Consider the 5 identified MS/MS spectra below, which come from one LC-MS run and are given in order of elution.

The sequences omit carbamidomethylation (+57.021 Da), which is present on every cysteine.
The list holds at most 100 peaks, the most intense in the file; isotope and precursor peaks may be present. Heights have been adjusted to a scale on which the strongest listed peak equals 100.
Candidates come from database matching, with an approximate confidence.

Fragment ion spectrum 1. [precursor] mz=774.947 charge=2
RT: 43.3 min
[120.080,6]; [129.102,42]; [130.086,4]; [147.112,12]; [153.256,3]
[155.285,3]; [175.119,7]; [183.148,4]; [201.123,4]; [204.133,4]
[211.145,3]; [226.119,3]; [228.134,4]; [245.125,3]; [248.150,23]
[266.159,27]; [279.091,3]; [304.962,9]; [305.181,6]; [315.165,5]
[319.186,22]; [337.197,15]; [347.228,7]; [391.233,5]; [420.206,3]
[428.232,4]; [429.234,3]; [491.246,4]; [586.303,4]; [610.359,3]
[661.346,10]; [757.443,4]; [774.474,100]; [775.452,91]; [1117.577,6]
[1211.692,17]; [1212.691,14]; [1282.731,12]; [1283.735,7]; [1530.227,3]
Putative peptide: HKAPIINIGIADTGK with an M+1 precursor
Probability: 99%
Mods: none
Molecular formula: C69H118N20O20
Species: Mus musculus
Identified fragments:
129.102: y1-H2O
130.086: y1-NH3
147.112: y1
183.148: internal PI-CO
204.133: y2
211.145: internal PI
228.134: internal IN
248.150: b2-H2O
266.159: b2
305.181: y3
319.186: b3-H2O
337.197: b3
420.206: y4
491.246: y5
661.346: y7
1211.692: y12
1212.691: y12 M+1
1282.731: y13
1283.735: y13 M+1

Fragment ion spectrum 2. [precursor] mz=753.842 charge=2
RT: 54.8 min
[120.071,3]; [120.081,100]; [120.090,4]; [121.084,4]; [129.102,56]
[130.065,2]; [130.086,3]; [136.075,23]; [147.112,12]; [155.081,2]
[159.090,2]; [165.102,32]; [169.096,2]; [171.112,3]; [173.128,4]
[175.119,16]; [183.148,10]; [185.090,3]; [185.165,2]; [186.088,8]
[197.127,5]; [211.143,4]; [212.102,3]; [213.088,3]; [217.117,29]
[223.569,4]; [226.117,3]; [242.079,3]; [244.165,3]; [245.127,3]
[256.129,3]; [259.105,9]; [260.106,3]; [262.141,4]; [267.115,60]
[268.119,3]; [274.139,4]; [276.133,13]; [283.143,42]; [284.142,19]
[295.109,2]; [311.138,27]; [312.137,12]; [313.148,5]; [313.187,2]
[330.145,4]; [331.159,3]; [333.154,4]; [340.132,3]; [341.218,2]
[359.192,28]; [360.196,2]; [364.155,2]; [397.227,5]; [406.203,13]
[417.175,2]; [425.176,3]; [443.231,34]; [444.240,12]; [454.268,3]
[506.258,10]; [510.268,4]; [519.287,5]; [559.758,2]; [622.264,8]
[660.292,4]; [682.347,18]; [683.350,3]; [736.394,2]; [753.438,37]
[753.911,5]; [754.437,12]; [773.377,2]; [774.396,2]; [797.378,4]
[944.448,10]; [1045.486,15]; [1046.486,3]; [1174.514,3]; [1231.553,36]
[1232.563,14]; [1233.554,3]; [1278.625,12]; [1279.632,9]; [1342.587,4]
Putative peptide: FQGETFDYIGSSR
Probability: 99%
Mods: none
Molecular formula: C67H95N17O23
Species: Mus musculus
Identified fragments:
120.081: immonium F
121.084: immonium F M+1
136.075: immonium Y
175.119: y1
245.127: y2-NH3
259.105: b2-NH3
260.106: b2-NH3 M+1
276.133: b2
333.154: b3
406.203: y4
519.287: y5
682.347: y6
683.350: y6 M+1
797.378: y7
944.448: y8
1045.486: y9
1046.486: y9 M+1
1174.514: y10
1231.553: y11
1232.563: y11 M+1
1342.587: y12-NH3

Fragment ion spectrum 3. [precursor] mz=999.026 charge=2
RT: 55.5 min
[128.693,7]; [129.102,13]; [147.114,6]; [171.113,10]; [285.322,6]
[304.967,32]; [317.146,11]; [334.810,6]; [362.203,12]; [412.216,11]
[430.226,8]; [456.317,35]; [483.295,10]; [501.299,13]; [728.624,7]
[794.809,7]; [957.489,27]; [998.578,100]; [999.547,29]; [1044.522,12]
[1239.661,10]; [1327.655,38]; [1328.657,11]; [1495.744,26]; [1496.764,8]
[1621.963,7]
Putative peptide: KTLASPAPWSPANLEASGAK with an M+1 precursor
Probability: 90%
Mods: none
Molecular formula: C89H142N24O28
Species: Mus musculus
Identified fragments:
129.102: y1-H2O
147.114: y1
362.203: y4
483.295: b5-H2O
501.299: b5
957.489: y10
1044.522: y11
1327.655: y13
1328.657: y13 M+1
1495.744: y15

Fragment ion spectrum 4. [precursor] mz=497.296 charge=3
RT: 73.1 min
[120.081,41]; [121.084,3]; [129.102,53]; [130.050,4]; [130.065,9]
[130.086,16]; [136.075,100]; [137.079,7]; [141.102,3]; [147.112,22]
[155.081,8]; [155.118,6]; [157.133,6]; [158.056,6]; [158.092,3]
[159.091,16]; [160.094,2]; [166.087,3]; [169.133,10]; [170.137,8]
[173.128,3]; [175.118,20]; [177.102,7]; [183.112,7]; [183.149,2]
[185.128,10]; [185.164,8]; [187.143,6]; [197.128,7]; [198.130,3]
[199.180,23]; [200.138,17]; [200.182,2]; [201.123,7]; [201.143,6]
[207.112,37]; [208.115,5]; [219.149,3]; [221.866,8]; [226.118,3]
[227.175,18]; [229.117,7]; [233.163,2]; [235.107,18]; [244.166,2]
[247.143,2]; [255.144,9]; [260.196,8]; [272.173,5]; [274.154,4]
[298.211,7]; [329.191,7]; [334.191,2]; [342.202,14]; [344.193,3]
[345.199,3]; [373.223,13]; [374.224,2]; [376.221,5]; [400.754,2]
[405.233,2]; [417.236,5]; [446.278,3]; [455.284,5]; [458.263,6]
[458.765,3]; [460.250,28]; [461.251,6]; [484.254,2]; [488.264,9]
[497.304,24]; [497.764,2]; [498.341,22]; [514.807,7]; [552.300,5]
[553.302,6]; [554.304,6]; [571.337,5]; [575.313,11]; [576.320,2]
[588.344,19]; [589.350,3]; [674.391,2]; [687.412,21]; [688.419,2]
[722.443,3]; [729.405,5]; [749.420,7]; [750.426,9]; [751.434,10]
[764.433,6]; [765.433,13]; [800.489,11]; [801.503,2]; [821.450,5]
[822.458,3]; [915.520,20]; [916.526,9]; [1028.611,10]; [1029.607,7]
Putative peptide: YALLLDIVKPTSR with an M+1 precursor
Probability: 99%
Mods: none
Molecular formula: C69H117N17O19
Species: Mus musculus
Identified fragments:
136.075: immonium Y
137.079: immonium Y M+1
158.092: y1-NH3
175.118: y1
207.112: a2
208.115: a2 M+1
235.107: b2
298.211: internal ALL
342.202: internal LLD
400.754: y7++
455.284: internal LLLD
458.263: y8++
458.765: y8++ M+1
460.250: y4
461.251: y4 M+1
514.807: y9++
588.344: y5
589.350: y5 M+1
687.412: y6
688.419: y6 M+1
800.489: y7
915.520: y8
916.526: y8 M+1
1028.611: y9
1029.607: y9 M+1

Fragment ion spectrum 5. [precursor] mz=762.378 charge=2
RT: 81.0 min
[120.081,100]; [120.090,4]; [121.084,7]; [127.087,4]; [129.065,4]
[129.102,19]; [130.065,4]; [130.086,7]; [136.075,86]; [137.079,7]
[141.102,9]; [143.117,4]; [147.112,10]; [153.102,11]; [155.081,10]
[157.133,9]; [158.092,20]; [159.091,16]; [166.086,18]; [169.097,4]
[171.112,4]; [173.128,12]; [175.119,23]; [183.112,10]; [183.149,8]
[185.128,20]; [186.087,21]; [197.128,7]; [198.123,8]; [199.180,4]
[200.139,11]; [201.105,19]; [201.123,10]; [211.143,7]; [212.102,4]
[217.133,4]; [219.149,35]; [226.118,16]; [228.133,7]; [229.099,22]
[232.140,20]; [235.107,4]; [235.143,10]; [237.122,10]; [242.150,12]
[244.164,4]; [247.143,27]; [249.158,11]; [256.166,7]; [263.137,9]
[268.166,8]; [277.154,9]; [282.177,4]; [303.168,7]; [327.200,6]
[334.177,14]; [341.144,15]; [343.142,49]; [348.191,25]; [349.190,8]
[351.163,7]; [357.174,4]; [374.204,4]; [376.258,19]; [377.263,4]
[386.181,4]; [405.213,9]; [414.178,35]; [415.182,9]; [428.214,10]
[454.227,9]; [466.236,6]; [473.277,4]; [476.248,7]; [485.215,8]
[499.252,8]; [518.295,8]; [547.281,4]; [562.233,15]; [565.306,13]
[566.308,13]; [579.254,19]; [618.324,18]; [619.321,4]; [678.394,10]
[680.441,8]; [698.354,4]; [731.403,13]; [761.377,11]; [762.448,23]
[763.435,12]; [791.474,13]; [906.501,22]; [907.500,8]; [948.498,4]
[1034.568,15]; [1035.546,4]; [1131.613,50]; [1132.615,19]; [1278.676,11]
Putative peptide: LAYVAAGDLAPMNAF
Probability: 85%
Mods: none
Molecular formula: C70H106N16O20S
Species: Mus musculus
Identified fragments:
120.081: immonium F
121.084: immonium F M+1
136.075: immonium Y
137.079: immonium Y M+1
157.133: a2
166.086: y1
185.128: b2
237.122: y2
242.150: internal VAA
282.177: internal LAP
334.177: internal AYV
343.142: internal PMN
348.191: b3
349.190: b3 M+1
351.163: y3
357.174: internal AGDL
405.213: internal AYVA
414.178: internal APMN
415.182: internal APMN M+1
518.295: b5
562.233: y5-NH3
579.254: y5

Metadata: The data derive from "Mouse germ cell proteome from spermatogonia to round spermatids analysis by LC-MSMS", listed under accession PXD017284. Origin (species): Mus musculus. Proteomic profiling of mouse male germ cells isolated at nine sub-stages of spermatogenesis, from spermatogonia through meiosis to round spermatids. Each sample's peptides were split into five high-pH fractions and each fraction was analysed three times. Experimental condition: material: male germ cells; fraction: fraction 5. Protease for the digest: trypsin. The instrument was Q Exactive HF, and the fragmentation method was HCD.